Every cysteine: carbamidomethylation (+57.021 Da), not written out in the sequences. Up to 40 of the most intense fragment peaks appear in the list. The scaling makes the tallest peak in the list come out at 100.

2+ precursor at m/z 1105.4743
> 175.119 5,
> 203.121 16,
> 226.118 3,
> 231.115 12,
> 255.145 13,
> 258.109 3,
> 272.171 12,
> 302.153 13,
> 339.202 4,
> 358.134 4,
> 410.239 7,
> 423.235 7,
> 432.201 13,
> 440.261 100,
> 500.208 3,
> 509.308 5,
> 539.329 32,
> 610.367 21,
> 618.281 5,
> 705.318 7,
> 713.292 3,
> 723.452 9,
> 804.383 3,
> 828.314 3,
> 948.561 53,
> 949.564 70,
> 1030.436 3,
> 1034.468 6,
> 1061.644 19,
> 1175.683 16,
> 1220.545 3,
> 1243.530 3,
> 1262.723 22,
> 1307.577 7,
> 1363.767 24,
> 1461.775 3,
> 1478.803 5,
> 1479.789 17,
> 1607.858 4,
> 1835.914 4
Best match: GLGNCSANESWTEVSWPCR
How sure: 90%
Formula: C92H136N28O32S2
Error: +1.1 ppm
Backbone bonds with an ion: 8 of 18
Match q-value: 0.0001
Residues whose order the peaks leave open: G1-E9, T12-E13, P17-C18
Annotation: 175.12: y1 +R, 432.20: y3 +PC, 618.28: y4 +W, 705.32: y5 +S, 804.38: y6 +V, 1034.47: y8 +TE, 1220.55: y9 +W, 1307.58: y10 +S

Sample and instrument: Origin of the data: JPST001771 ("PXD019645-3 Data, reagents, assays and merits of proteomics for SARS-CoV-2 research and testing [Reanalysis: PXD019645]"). Proteins were cut into peptides with trypsin. Source instrument: Orbitrap Fusion Lumos.